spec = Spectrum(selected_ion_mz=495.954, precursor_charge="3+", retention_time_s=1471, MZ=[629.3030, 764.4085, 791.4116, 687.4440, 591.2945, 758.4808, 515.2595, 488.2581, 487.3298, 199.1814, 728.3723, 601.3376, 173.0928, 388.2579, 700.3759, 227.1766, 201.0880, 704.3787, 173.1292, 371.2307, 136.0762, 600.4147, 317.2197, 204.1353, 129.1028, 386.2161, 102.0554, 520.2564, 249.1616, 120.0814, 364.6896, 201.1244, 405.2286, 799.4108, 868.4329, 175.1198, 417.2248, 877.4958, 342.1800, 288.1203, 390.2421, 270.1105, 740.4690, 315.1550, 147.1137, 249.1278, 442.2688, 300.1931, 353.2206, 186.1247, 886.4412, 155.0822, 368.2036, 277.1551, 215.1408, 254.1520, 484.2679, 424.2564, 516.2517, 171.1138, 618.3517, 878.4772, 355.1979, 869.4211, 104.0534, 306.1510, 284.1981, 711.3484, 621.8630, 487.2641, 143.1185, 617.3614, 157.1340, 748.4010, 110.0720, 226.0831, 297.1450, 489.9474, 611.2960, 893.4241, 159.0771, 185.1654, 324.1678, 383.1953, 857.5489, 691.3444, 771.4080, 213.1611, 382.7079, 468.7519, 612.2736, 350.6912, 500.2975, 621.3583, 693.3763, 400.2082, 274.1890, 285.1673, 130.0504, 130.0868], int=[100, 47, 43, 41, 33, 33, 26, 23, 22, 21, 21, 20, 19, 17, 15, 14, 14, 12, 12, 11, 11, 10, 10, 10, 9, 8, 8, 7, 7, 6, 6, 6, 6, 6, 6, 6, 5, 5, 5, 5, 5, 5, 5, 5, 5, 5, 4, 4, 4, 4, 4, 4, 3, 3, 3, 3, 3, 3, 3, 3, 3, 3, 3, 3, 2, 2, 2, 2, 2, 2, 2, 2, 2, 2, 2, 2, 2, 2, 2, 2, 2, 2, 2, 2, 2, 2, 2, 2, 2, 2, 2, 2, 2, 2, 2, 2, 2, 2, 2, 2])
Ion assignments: 102.06 [immonium E] | 129.10 [y1-H2O] | 130.09 [y1-NH3] | 143.12 [internal VA-CO] | 147.11 [y1] | 159.08 [internal GT] | 171.11 [internal VA] | 173.13 [internal SI-CO] | 185.17 [internal IV-CO] | 186.12 [y2-H2O] | 201.12 [internal SI] | 204.14 [y2] | 213.16 [internal IV] | 249.13 [b5-H2O 2+] | 270.11 [internal GTE-H2O] | 284.20 [internal IVA] | 285.17 [b3] | 288.12 [internal GTE] | 300.19 [y3-NH3] | 306.15 [b6-H2O 2+] | 315.16 [b6 2+] | 317.22 [y3] | 364.69 [b7 2+] | 368.20 [b4-H2O] | 371.23 [y4-NH3] | 386.22 [b4] | 388.26 [y4] | 400.21 [b8 2+] | 487.26 [a5] | 487.33 [y5] | 489.95 [p-H2O 3+] | 515.26 [b5] | 600.41 [y6] | 611.30 [b6-H2O] | 612.27 [b6-NH3] | 629.30 [b6] | 687.44 [y7] | 700.38 [a7] | 711.35 [b7-NH3] | 728.37 [b7] | 740.47 [y8-H2O] | 758.48 [y8] | 799.41 [b8] | 857.55 [y9] | 868.43 [b9-H2O] | 869.42 [b9-NH3] | 886.44 [b9]
Leading candidate: RAGTENVASIVALGK, 0.99
Mods: none | Elemental formula: C63H112N20O21 | Bonds covered: 12 of 14 | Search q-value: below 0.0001 | Protein's organism: Nitratidesulfovibrio vulgaris | Precursor neutral mass: 1484.840 Da | Stretches of unproven order: R1-G3
Further peaks fit a co-eluting peptide: LLYLANAGR, 2+, precursor 495.79. Ions: 175.12 [y1] | 227.18 [b2] | 390.24 [b3] | 417.22 [y4] | 488.26 [y5] | 764.41 [y7] | 877.50 [y8]

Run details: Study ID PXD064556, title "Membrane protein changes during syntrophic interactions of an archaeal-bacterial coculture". Organisms in this study: Nitratidesulfovibrio vulgaris str. Hildenborough and Methanococcus maripaludis S2. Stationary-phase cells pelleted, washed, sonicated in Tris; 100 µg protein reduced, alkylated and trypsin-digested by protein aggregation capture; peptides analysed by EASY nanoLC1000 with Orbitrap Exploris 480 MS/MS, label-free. Recorded for this sample: material: whole cells; medium: CCMA medium, anaerobic, 37 °C; time: stationary phase. The digestion used trypsin. Note that the data were acquired on Orbitrap Exploris 480 with HCD fragmentation.